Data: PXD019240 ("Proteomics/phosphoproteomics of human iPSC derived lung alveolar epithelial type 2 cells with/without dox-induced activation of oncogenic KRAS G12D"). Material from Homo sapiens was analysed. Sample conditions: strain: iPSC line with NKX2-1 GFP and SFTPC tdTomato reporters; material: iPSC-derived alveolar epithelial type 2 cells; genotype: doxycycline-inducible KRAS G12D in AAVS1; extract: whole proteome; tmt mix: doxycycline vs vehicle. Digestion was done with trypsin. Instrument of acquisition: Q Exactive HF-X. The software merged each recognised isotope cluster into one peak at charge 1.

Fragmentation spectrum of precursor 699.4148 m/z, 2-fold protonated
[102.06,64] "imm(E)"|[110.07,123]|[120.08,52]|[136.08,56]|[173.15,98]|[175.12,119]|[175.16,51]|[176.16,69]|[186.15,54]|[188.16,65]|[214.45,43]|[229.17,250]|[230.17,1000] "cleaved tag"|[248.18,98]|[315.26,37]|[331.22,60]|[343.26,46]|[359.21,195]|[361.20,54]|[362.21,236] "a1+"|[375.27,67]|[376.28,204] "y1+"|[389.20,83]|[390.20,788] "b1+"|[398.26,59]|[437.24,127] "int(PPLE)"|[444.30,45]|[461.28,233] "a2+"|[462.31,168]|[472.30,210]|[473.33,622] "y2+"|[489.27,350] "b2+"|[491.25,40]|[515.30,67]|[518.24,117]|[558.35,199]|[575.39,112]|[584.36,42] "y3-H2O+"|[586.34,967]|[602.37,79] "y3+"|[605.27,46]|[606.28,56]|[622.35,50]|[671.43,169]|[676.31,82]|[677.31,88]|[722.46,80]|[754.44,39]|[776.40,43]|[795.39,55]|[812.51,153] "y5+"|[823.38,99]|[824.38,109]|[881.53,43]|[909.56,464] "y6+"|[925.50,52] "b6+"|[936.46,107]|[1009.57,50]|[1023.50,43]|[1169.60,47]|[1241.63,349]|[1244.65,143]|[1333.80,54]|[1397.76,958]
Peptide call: [+229.1629]-C[+57.0215]VPPLEPK[+229.1629], probability 99%
Chemical formula: C58[13C]8H110N12[15N]2O16S
Mass error: -0.3 ppm
Explained intensity: 41%
Cleavages seen: 6 of 7
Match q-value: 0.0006
Protein: AMMECR1-like protein (AMMECR1L, Q6DCA0)
Protein positions: 6-13
Organism: Homo sapiens